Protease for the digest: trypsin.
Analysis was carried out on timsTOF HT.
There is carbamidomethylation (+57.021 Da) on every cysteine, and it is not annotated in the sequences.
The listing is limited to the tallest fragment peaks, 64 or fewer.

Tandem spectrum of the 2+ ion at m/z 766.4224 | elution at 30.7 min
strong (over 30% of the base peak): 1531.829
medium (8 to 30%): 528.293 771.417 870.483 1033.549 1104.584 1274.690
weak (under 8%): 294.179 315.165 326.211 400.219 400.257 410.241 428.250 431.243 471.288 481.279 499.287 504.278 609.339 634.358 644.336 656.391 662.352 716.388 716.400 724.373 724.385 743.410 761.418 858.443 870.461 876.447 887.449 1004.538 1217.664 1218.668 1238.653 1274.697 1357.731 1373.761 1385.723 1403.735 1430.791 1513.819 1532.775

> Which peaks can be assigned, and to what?
  294.179 y2
  431.243 y3
  528.293 y4
  656.391 y5
  771.417 y6
  870.483 y7
  1033.549 y8
  1104.584 y9
  1217.664 y10
  609.339 y10(2+)
  1274.690 y11
  1373.761 y12
  1430.791 y13
  315.165 b4
  428.250 b5
  499.287 b6
  662.352 b7
  761.418 b8
  876.447 b9
  1004.538 b10
  1238.653 b12
  1385.723 b13
  410.241 b5-H2O
  481.279 b6-H2O
  644.336 b7-H2O
  743.410 b8-H2O
  858.443 b9-H2O
  400.257 a5
  634.358 a7
  1357.731 a13
  1531.829 precursor

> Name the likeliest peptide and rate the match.
  TGVGLAYVDKPHFK: 99%

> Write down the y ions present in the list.
y2, y3, y4, y5, y6, y7, y8, y9, y10, y11, y12 and y13.